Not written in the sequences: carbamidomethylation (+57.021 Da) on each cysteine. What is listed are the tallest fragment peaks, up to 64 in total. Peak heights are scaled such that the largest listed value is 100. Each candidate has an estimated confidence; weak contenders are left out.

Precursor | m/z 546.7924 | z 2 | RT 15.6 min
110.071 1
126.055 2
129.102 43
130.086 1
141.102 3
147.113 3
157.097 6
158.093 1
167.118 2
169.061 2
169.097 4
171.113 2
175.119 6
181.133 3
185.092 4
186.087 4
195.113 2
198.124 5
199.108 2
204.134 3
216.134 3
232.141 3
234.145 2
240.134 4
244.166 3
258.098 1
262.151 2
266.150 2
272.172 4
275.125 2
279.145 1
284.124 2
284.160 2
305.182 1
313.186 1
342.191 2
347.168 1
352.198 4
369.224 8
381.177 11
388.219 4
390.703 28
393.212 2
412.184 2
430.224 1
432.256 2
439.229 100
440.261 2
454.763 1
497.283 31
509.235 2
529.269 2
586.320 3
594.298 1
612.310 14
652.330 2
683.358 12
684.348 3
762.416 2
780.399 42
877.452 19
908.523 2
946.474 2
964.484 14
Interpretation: KSPPAN[+0.9840]GAPPR
Confidence: very high
Other contenders: none
Modifications: deamidation on N6
Explained intensity: 72%
Backbone bonds with an ion: 9 of 10
Protein: Proline-rich transmembrane protein 2 (PRRT2, Q7Z6L0)
Residues: 207-217
Neutral mass: 1091.570 Da
Order not shown by the fragments: P4-A5
Assignments:
| m/z | ion |
|---|---|
| 175.12 | y1 |
| 272.17 | y2 |
| 369.22 | y3 |
| 440.26 | y4 |
| 497.28 | y5 |
| 612.31 | y6 |
| 780.40 | y8 |
| 390.70 | y8^2+ |
| 877.45 | y9 |
| 439.23 | y9^2+ |
| 964.48 | y10 |
| 216.13 | b2 |
| 313.19 | b3 |
| 158.09 | y1-NH3 |
| 352.20 | y3-NH3 |
| 946.47 | y10-H2O |
| 198.12 | b2-H2O |
| 199.11 | b2-NH3 |
| 393.21 | b4-NH3 |
| 141.10 | int(PA-CO) |
| 157.10 | int(SP-CO) |
| 167.12 | int(PP-CO) |
| 169.10 | int(PA) |
| 185.09 | int(SP) |
| 195.11 | int(PP) |
| 266.15 | int(PPA) |
| 284.12 | int(PAN[+0.9840]) |
| 381.18 | int(PPAN[+0.9840]) |
| 412.18 | int(PAN[+0.9840]GA) |
| 509.24 | int(PPAN[+0.9840]GA) |

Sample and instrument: The sample comes from Homo sapiens. The protease used was trypsin. The fragmentation method was HCD.